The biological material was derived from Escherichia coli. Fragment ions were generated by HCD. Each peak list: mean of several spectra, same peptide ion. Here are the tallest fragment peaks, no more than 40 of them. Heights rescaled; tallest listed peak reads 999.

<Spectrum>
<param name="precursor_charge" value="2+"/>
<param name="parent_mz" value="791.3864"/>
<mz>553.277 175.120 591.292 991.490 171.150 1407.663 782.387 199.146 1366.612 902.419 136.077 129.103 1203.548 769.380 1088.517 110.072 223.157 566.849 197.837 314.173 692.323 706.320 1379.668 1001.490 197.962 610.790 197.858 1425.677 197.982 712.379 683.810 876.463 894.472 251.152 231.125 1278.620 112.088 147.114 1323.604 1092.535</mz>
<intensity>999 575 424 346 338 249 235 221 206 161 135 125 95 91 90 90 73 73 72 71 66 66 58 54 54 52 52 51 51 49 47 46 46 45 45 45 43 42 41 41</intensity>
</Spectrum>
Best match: VVYDSVGRDTWER [99%]
Molecular formula: C69H104N20O23; Share of listed intensity explained: 81%; Bonds covered: 8 of 12; Species: Escherichia coli
Identified fragments: 112.09: Imm-R-NH3 | 136.08: Imm-Y | 171.15: a2 | 175.12: y1 | 199.15: b2 | 553.28: y9++ | 591.29: y4 | 610.79: y10++ | 683.81: y11-NH3++ | 692.32: y11++ | 706.32: y5 | 782.39: parent-H2O++ | 876.46: b8 | 902.42: y7-NH3 | 991.49: b9 | 1001.49: y8-NH3 | 1088.52: y9-NH3 | 1092.54: b10 | 1203.55: y10-NH3 | 1278.62: b11 | 1366.61: y11-NH3 | 1379.67: a12 | 1407.66: b12